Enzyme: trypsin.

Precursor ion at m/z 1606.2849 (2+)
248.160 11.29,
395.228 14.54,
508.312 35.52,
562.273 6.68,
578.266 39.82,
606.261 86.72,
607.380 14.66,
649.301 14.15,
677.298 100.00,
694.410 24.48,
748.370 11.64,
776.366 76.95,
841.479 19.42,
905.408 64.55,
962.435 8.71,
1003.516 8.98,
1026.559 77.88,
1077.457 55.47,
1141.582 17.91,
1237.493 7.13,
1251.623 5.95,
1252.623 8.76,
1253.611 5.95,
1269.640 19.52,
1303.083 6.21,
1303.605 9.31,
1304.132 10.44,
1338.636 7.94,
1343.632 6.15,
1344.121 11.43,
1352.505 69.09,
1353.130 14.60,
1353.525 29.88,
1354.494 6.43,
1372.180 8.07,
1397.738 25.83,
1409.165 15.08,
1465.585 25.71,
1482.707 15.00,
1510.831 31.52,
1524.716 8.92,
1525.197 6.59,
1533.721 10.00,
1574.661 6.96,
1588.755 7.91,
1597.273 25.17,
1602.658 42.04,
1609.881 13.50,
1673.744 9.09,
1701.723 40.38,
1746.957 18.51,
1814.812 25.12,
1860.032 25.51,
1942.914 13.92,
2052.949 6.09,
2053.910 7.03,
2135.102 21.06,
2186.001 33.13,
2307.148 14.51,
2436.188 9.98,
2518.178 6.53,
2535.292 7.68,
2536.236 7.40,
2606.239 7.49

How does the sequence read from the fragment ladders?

Taking the precursor at m/z 1606.2849 with its charge of 2+, we get a neutral mass of 3210.555 Da.

Start at 19.018 (water plus a proton) and follow the y series from the C-terminus:
y2 248.160: +229.142 = a mass that would fit K + T
y3 395.228: +147.068 = F
y4 508.312: +113.084 = L/I
y5 607.380: +99.068 = V
y6 694.410: +87.030 = S
y7 841.479: +147.069 = F
y9 1026.559: +185.080 = a mass that would fit A + N, or G + Q
y10 1141.582: +115.023 = D
y11 1269.640: +128.058 = Q
y12 1397.738: +128.098 = K
y13 1510.831: +113.093 = L/I
y14 1609.881: +99.050 = V
y15 1746.957: +137.076 = H
y16 1860.032: +113.075 = L/I
y18 2135.102: +275.070 = a mass that would fit C(+57.02) + D
y20 2307.148: +172.046 = a mass that would fit D + G
y21 2436.188: +129.040 = E
How far from the last y ion to MH+? 775.37 = a stretch that the mass alone does not identify

b ladder from the N-terminus, baseline proton = 1.007:
b ion 606.261: +605.254 = a stretch that the mass alone does not identify
b ion 677.298: +71.037 = A
b ion 776.366: +99.068 = V
b ion 905.408: +129.042 = E
b ion 962.435: +57.027 = G
b ion 1077.457: +115.022 = D
b ion 1237.493: +160.036 = C(+57.02)
b ion 1352.505: +115.012 = D
b ion 1465.585: +113.080 = L/I
b ion 1602.658: +137.073 = H
b ion 1701.723: +99.065 = V
b ion 1814.812: +113.089 = L/I
b ion 1942.914: +128.102 = K
b ion 2186.001: +243.087 = a mass that would fit D + Q, or E + N, or G + W

Result: <605.254>AVEGDC(cam)DLHVLKQD<185.080>FSVLF<229.142>, incomplete where a mass is shown. L is written for L/I.

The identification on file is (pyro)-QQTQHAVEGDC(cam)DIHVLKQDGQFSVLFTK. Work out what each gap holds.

- (pyro)-QQTQH: calculated 605.256, observed 605.254
- GQ: calculated 185.080, observed 185.080
- TK: calculated 229.143, observed 229.142
Total: 3210.540 Da calculated, 3210.555 Da from the precursor.

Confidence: very strong
Peaks accounted for:
248.16,y2
395.23,y3
508.31,y4
578.27,a5
606.26,b5
607.38,y5
649.30,a6
677.30,b6
694.41,y6
748.37,a7
776.37,b7
841.48,y7
905.41,b8
962.44,b9
1026.56,y9
1077.46,b10
1141.58,y10
1237.49,b11
1251.62,y11-H2O
1252.62,y11-NH3
1269.64,y11
1303.08,b23^2+
1343.63,b24-H2O^2+
1344.12,b24-NH3^2+
1352.51,b12
1372.18,y24^2+
1397.74,y12
1409.17,b25^2+
1465.59,b13
1482.71,b26^2+
1510.83,y13
1524.72,b27-NH3^2+
1574.66,a14
1597.27,prec-H2O^2+
1602.66,b14
1609.88,y14
1701.72,b15
1746.96,y15
1814.81,b16
1860.03,y16
1942.91,b17
2052.95,b18-H2O
2053.91,b18-NH3
2135.10,y18
2186.00,b19
2307.15,y20
2436.19,y21
2518.18,b22
2535.29,y22